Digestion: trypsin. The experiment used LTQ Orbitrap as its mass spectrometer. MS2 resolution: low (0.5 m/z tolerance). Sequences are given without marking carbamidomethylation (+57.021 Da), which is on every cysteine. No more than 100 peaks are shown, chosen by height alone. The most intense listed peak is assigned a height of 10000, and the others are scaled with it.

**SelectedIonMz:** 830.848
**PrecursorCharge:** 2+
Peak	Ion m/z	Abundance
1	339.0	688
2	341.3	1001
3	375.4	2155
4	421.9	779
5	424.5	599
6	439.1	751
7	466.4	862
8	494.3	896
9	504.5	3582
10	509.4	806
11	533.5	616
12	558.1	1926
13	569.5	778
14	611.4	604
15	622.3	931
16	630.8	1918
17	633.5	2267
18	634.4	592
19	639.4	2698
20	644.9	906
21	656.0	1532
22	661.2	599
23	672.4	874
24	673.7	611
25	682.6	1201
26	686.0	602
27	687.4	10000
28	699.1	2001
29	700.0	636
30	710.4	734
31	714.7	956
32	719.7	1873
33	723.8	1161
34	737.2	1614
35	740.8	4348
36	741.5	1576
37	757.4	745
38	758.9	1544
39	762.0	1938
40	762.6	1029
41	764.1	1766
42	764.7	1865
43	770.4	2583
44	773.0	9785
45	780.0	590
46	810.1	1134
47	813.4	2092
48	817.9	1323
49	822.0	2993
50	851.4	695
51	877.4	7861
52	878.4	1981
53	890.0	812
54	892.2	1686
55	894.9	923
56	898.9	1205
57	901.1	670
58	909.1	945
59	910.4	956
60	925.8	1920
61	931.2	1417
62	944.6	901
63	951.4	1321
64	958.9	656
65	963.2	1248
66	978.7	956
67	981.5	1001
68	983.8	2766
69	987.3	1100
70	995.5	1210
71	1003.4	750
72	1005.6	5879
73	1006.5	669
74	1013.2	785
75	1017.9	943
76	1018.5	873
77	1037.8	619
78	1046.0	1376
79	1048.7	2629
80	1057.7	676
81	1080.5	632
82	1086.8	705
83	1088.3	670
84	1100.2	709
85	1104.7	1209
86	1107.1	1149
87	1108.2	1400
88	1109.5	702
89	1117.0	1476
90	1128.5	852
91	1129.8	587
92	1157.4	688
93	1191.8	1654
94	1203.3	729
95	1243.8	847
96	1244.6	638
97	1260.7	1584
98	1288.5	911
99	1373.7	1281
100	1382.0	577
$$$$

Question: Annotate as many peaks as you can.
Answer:
375.4  y3 +LSR
504.5  y4 +E
633.5  y5 +E
762.6  y6 +E
877.4  y7 +D
1005.6  y8 +K
1191.8  y9 +W
1157.4  b8
1260.7  y10-H3PO4
1373.7  y11-H3PO4
687.4  y11-H3PO4²⁺
822.0  precursor-H2O²⁺
634.4  y5 M+1
878.4  y7 M+1
1006.5  y8 M+1

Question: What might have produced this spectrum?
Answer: [Acetyl]-M[Oxidation]LS[Phospho]WKDEEELSR [99%]

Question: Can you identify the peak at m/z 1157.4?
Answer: Assignment for m/z 1157.4: b8, i.e. the first 8 residues (MLSWKDEE), charge 1+.

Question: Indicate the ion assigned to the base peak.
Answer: It is y11-H3PO4²⁺ at m/z 687.4: the last 11 residues (LSWKDEEELSR), charge 2+ after loss of phosphoric acid.

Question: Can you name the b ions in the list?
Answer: b8.

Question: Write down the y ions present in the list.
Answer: y3, y4, y5, y6, y7, y8 and y9.